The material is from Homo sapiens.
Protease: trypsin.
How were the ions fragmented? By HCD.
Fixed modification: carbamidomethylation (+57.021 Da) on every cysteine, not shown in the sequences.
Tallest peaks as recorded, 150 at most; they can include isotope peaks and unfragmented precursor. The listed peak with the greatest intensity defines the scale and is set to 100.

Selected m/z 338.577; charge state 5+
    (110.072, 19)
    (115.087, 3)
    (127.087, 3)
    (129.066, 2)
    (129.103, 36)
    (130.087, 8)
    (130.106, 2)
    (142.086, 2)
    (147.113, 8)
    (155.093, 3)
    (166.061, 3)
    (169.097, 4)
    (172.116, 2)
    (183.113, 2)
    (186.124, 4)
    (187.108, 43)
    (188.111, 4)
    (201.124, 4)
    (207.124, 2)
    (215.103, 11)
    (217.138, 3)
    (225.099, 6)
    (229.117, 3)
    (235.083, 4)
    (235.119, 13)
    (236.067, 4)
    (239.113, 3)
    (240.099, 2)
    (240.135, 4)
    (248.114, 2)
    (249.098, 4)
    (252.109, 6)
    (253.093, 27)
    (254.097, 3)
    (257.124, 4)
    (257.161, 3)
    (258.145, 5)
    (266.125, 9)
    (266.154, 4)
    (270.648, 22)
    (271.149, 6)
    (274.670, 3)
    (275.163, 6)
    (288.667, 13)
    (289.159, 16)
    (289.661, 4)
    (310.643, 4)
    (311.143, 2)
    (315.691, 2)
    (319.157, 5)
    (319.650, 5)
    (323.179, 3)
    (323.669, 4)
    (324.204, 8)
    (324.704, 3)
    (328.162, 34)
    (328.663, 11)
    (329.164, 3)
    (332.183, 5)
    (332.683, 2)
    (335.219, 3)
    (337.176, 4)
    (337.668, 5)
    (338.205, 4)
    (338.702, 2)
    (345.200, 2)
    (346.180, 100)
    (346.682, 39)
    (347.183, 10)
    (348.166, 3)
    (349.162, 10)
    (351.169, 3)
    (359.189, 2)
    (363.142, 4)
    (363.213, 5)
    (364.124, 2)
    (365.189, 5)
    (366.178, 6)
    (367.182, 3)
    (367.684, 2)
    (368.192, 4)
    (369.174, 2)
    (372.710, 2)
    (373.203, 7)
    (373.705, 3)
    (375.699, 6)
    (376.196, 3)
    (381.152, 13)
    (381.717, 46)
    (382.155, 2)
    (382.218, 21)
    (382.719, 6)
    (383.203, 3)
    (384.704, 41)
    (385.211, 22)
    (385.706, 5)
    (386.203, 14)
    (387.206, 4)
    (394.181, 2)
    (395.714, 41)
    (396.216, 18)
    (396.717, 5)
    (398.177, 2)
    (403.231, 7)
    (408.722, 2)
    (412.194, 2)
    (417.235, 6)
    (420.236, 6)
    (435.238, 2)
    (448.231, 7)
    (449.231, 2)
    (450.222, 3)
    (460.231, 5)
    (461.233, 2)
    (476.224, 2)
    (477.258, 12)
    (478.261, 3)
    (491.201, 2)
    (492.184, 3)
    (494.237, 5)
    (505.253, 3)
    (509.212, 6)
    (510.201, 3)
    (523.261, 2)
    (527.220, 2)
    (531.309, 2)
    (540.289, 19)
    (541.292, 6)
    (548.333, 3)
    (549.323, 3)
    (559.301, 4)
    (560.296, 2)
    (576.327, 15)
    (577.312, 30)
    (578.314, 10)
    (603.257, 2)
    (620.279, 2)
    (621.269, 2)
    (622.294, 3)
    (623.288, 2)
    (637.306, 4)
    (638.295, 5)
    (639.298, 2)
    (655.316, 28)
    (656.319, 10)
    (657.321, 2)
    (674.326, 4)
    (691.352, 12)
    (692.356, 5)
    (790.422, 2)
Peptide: DVKPHNVMIDHQQK
Estimated confidence: secure
Lower-ranked matches: -
Calculated mass: 1687.8464 Da | Matched intensity: 70% | Order not fixed by the main ion series: D1-V2, K3-H5
Matched peaks:
110.072	immonium H
129.103	y1-H2O
130.087	y1-NH3
130.106	y1-H2O iso1
147.113	y1
187.108	a2
188.111	a2 iso1
201.124	ID-CO internal
207.124	PH-CO internal
215.103	b2
225.099	DH-CO internal
229.117	ID internal
235.119	PH internal
252.109	HN internal
253.093	DH internal
254.097	DH internal iso1
257.124	QQ internal
257.161	y2-H2O
258.145	y2-NH3
266.125	HQ internal
270.648	y4++
271.149	y4++ iso1
289.159	b5++
289.661	b5++ iso1
319.157	y5-H2O++
319.650	y5-NH3++
328.162	y5++
328.663	y5++ iso1
329.164	y5++ iso2
346.180	b6++
346.682	b6++ iso1
347.183	b6++ iso2
349.162	PHN internal
363.213	KPH internal
366.178	IDH internal
367.182	IDH internal iso1
375.699	y6-H2O++
381.152	DHQ internal
382.155	DHQ internal iso1
384.704	y6++
386.203	y3-NH3
387.206	y3-NH3 iso1
394.181	HQQ internal
395.714	b7++
396.216	b7++ iso1
396.717	b7++ iso2
403.231	y3
448.231	PHNV internal
449.231	PHNV internal iso1
450.222	y7++
477.258	KPHN internal
478.261	KPHN internal iso1
494.237	IDHQ internal
509.212	DHQQ internal
523.261	y4-NH3
540.289	y4
541.292	y4 iso1
559.301	b5-H2O
577.312	b5
578.314	b5 iso1
637.306	y5-H2O
638.295	y5-NH3
639.298	y5-NH3 iso1
655.316	y5
656.319	y5 iso1
657.321	y5 iso2
674.326	b6-NH3
691.352	b6
692.356	PHNVMI internal
790.422	b7